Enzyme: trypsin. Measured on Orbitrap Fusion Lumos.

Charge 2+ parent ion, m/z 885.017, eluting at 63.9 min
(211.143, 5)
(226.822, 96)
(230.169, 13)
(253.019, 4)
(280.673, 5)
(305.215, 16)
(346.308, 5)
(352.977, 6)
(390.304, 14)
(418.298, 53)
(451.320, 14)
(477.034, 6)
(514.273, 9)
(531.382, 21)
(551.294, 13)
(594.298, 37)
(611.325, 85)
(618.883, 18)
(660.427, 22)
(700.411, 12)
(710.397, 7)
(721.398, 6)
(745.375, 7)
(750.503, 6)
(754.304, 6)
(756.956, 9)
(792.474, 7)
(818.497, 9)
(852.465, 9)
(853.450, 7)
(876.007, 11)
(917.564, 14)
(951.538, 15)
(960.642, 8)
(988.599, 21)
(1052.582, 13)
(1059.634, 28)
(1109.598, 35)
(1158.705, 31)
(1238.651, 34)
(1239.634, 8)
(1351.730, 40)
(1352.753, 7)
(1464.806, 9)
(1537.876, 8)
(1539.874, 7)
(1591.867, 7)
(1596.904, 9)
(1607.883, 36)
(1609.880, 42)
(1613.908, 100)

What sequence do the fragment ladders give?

Converting the precursor at m/z 885.017 (2+) to neutral mass gives 1768.019 Da.

y series (read from the C-terminus; start 19.018, water plus a proton):
y? 514.273: +495.255 = unidentified residues
y? 611.325: +97.052 = P
y? 710.397: +99.072 = V
y? 852.465: +142.068 = a gap consistent with A + A
y? 951.538: +99.073 = V
y? 1052.582: +101.044 = T
y? 1109.598: +57.016 = G
y? 1238.651: +129.053 = E
y? 1351.730: +113.079 = L/I
Step from the last y ion to MH+: 417.30 = L/I with the terminal +304.21

b ladder, starting at 1.007 for a proton, read from the N-terminus:
b1 418.298: +417.291 = L/I with the terminal +304.21
b2 531.382: +113.084 = L/I
b3 660.427: +129.045 = E
b5 818.497: +158.070 = a gap, perhaps A + S, or G + T
b6 917.564: +99.067 = V
b7 988.599: +71.035 = A
b8 1059.634: +71.035 = A
b9 1158.705: +99.071 = V
b? 1537.876: +379.171 = unidentified residues
Subtracting water and the last b ion from MH+: 213.14 = a gap, perhaps G + R

b 1537.876 plus y 514.273 differs from the neutral mass plus two protons by 282.11 = unidentified residues

Sequence with mass gaps: [+304.2071]-LLEGTVAAVP<gap 282.11><gap 213.14>. L is written for L/I.

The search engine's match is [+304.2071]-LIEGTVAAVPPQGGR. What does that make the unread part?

PQG accounts for the 282.11 gap (calc. 282.133).
GR accounts for the 213.14 gap (calc. 213.123).
Its calculated mass is 1768.017 Da, and the precursor gives 1768.019.

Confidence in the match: 99%
Labelled peaks: 514.273 (y5) | 611.325 (y6 +P) | 710.397 (y7 +V) | 852.465 (y9 +AA) | 951.538 (y10 +V) | 1052.582 (y11 +T) | 1109.598 (y12 +G) | 1238.651 (y13 +E) | 1351.730 (y14 +I) | 418.298 (b1 +[+304.2071]-L) | 531.382 (b2 +I) | 660.427 (b3 +E) | 818.497 (b5 +GT) | 917.564 (b6 +V) | 988.599 (b7 +A) | 1059.634 (b8 +A) | 1158.705 (b9 +V) | 1537.876 (b13) | 594.298 (y6-NH3) | 390.304 (a1) | 876.007 (precursor-H2O(2+)) | 305.215 (whole tag)